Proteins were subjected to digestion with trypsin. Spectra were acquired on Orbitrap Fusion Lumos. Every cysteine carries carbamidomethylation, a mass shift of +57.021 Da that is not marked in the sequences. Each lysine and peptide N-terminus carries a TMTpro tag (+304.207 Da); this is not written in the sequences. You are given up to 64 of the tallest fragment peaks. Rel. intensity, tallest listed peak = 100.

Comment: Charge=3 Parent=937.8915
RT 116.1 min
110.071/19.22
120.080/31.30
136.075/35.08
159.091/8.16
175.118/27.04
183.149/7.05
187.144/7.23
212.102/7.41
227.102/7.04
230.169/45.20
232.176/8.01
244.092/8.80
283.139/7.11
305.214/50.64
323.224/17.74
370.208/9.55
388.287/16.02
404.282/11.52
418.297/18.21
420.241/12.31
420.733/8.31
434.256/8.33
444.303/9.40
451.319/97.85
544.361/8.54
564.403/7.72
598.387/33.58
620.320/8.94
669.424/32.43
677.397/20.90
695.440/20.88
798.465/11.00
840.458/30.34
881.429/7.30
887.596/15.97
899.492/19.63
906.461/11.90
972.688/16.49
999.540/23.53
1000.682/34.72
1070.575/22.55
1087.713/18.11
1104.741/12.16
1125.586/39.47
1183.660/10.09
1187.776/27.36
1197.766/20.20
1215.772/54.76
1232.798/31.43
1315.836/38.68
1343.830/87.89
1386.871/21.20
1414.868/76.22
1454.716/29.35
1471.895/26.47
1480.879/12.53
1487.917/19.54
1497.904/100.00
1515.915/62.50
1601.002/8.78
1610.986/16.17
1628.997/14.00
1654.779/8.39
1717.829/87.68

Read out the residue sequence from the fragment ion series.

The precursor has m/z 937.8915 and charge 3+, which gives a neutral mass of 2810.653 Da.

The y ladder begins at 19.018 (water plus a proton) and is read from the C-terminus:
y1 451.319: +432.301 = K(+304.21)
y2 598.387: +147.068 = F
y3 669.424: +71.037 = A
y4 798.465: +129.041 = E
y6 999.540: +201.075 = possibly N + S (order not shown)
y7 1070.575: +71.035 = A
y8 1183.660: +113.085 = L/I
Subtract the last y ion from the whole peptide (MH+): 1628.00 = a stretch of undetermined residues

For the b series, read from the N-terminus and start from a proton (1.007):
b 887.596: +886.589 = a stretch of undetermined residues
b 1000.682: +113.086 = L/I
b 1087.713: +87.031 = S
b 1215.772: +128.059 = Q
b 1343.830: +128.058 = Q
b 1414.868: +71.038 = A
b 1515.915: +101.047 = T
b 1628.997: +113.082 = L/I

So far the sequence reads [886.589 Da]LSQQATLLA[201.075 Da]EAFK, with masses in place of the unread parts. L is written for L/I.

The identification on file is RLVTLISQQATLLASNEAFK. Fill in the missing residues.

886.589 = [+304.2071]-RLVTL (calculated 886.592)
201.075 = SN (calculated 201.075)
Whole peptide: calculated 2810.652 Da, measured 2810.653.

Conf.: almost certain, 99%
Ions assigned: 451.319 (y1), 598.387 (y2), 669.424 (y3), 798.465 (y4), 999.540 (y6), 1070.575 (y7), 1183.660 (y8), 887.596 (b5), 444.303 (b5 2+), 1000.682 (b6), 1087.713 (b7), 544.361 (b7 2+), 1215.772 (b8), 1343.830 (b9), 1414.868 (b10), 1515.915 (b11), 1628.997 (b12), 1197.766 (b8-H2O), 1497.904 (b11-H2O), 1610.986 (b12-H2O), 972.688 (a6), 1187.776 (a8), 1315.836 (a9), 1386.871 (a10), 1487.917 (a11), 1601.002 (a12), 244.092 (int. NE), 120.080 (immonium F), 305.214 (tag ion)